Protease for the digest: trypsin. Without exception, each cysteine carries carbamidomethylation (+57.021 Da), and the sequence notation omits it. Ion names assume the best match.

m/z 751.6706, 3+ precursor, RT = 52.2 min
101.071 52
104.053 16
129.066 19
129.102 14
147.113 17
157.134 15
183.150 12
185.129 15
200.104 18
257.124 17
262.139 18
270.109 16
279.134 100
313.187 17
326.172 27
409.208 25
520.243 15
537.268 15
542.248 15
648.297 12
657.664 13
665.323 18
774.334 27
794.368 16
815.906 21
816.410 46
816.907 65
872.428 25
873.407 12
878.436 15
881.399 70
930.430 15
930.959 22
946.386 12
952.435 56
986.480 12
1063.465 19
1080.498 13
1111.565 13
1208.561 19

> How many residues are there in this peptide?
The peptide has 21 residues.

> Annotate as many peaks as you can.
147.113: y1 | 262.139: y2 | 409.208: y3 | 537.268: y4 | 665.323: y5 | 794.368: y6 | 881.399: y7 | 952.435: y8 | 1080.498: y9 | 1208.561: y11 | 270.109: b3 | 946.386: b9 | 129.102: y1-H2O | 520.243: y4-NH3 | 648.297: y5-NH3 | 1063.465: y9-NH3 | 257.124: int(GAQ) | 326.172: int(DPL) | 542.248: int(PLDTD) | 101.071: immonium Q | 104.053: immonium M

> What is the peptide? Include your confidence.
GDPLDTDTMVGAQASEQQFDK
Confidence: high
Also possible: n/a

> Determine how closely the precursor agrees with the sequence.
Using the theoretical m/z of 751.6707, one obtains an error of -0.1 ppm.

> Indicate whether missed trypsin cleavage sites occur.
Missed sites: 0.